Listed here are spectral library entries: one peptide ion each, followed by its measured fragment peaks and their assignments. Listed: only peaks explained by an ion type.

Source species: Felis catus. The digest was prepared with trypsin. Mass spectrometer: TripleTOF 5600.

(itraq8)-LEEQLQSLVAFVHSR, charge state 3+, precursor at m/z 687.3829
110.074 | 28 [imm. H]; 175.122 | 26 [y1]; 201.124 | 7 [internal SL]; 219.114 | 10 [internal AF]; 262.151 | 26 [y2]; 382.186 | 30 [y3-NH3];
384.201 | 7 [internal FVH]; 399.212 | 18 [y3]; 418.295 | 100 [b1]; 455.241 | 12 [internal AFVH]; 519.340 | 12 [a2]; 547.334 | 79 [b2];
645.339 | 35 [y5]; 648.387 | 10 [a3]; 676.379 | 48 [b3]; 699.371 | 14 [y6-NH3]; 716.375 | 65 [y6]; 776.444 | 19 [a4];
787.406 | 12 [b4-NH3]; 797.446 | 11 [y7-H2O]; 804.442 | 87 [b4]; 815.463 | 89 [y7]; 917.521 | 16 [b5]; 928.551 | 24 [y8];
1015.550 | 54 [y9]; 1045.585 | 9 [b6]; 1114.608 | 14 [b7-H2O]; 1132.597 | 20 [b7]; 1143.650 | 9 [y10]
Conf.: firm